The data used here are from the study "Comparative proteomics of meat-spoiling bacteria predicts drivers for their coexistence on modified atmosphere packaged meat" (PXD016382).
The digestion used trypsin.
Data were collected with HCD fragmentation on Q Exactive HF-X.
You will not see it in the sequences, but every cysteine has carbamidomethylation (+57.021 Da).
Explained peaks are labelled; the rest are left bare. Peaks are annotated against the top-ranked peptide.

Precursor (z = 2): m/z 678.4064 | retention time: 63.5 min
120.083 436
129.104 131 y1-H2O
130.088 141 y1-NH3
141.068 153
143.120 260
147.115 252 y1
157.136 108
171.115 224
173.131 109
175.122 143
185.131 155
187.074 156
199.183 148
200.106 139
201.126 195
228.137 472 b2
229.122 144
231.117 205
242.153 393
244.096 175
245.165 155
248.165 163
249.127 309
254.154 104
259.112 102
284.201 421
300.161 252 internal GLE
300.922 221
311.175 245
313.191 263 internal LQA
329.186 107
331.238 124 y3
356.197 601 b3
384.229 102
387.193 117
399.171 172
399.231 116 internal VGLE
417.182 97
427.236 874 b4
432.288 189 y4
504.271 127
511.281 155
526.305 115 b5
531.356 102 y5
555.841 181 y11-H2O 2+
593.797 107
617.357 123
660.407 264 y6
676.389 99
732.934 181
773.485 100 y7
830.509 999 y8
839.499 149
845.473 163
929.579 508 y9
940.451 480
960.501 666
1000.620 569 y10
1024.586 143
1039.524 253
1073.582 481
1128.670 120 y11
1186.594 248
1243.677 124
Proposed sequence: [+43.0058]-ALQAVGLEVTAIK 85%
Mods: carbamylation on the N-terminus
Formula: C60H106N16O19
Calculated monoisotopic mass: 1354.7820 Da
Share of listed intensity explained: 42%
Bond coverage: 10 of 12
Protein's organism: Brochothrix thermosphacta
Stretches of unproven order: A1-L2, A11-I12